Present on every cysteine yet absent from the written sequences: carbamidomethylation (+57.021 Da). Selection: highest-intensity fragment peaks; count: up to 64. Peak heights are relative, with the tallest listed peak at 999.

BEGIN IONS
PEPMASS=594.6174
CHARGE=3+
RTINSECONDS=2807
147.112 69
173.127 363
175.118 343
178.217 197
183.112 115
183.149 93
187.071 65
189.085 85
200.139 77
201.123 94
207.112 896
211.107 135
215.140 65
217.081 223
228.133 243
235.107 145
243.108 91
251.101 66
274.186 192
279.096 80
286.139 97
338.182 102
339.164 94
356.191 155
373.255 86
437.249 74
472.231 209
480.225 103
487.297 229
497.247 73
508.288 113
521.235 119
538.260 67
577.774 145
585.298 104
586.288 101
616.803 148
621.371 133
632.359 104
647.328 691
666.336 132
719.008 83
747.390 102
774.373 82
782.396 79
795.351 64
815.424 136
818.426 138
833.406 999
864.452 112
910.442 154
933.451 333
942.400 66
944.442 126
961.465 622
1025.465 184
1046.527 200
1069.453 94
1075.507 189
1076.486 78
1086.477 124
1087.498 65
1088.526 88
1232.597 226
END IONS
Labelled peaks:
147.112,y_1
207.112,a_2
235.107,b_2
286.139,EVG internal
616.803,y_11^2
632.359,y_5
666.336,y_12^2
747.390,y_6
774.373,y_14^2
818.426,y_7
933.451,y_8
1046.527,y_9
1232.597,y_11
Top candidate: SFSEVGEIDADEEVKK (confidence 99%)
PTMs: none
Molecular formula: C76H120N18O31
Precursor error: -3.5 ppm
Protein match: Clusterin-like protein 1 (CLUL1, Q15846)
Organism: Homo sapiens

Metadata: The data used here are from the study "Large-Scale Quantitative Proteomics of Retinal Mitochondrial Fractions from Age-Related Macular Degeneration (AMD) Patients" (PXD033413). The sample was taken from Homo sapiens. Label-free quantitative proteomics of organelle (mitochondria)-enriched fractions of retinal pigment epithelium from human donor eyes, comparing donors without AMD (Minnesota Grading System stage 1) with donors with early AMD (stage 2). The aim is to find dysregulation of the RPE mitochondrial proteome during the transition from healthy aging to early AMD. Sample conditions: material: retinal pigment epithelium, organelle-enriched fraction; clinical group: no AMD (Minnesota Grading System stage 1). The digesting enzyme was trypsin. Instrument | Orbitrap Fusion Lumos.